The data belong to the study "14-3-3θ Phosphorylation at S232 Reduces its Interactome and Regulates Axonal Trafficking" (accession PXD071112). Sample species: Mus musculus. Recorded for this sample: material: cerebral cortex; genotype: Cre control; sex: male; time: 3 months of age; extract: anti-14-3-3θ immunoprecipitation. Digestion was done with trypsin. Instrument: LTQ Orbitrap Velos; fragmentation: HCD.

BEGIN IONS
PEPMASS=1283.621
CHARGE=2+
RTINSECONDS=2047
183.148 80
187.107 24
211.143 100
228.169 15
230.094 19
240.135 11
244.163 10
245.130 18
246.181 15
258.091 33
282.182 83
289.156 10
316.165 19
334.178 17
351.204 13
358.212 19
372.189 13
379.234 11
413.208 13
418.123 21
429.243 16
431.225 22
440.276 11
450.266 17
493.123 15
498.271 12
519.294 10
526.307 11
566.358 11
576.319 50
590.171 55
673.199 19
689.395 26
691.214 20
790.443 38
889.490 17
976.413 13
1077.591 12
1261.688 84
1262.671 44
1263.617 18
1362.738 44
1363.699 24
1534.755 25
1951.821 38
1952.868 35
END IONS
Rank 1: SVFPLAPC[Carbamidomethyl]C[Carbamidomethyl]GDTPSSTVTLGC[Carbamidomethyl]LVK (0.99)
Modified residues: carbamidomethylation on C8, carbamidomethylation on C9 and carbamidomethylation on C21
Theoretical neutral mass: 2565.2277 Da
Intensity explained: 50%
Cleavage: one end was not made by the enzyme
Stretches of unproven order: S1-V2, L5-C9, G10-D11, P13-S14, S15-V17, C21-L22, V23-K24
Identified fragments:
* 246.181 = y_2 +VK
* 519.294 = y_4 +C[Carbamidomethyl]L
* 576.319 = y_5 +G
* 689.395 = y_6 +L
* 790.443 = y_7 +T
* 1077.591 = y_10 +STV
* 1261.688 = y_12 +PS
* 1362.738 = y_13 +T
* 1534.755 = y_15 +GD
* 187.107 = b_2 +SV
* 334.178 = b_3 +F
* 431.225 = b_4 +P
* 228.169 = y_2-H2O
* 316.165 = b_3-H2O
* 526.307 = b_5-H2O
* 282.182 = internal PLA
* 358.212 = internal FPL
* 379.234 = internal PLAP
* 418.123 = internal PC[Carbamidomethyl]C[Carbamidomethyl]
* 590.171 = internal PC[Carbamidomethyl]C[Carbamidomethyl]GD
* 691.214 = internal PC[Carbamidomethyl]C[Carbamidomethyl]GDT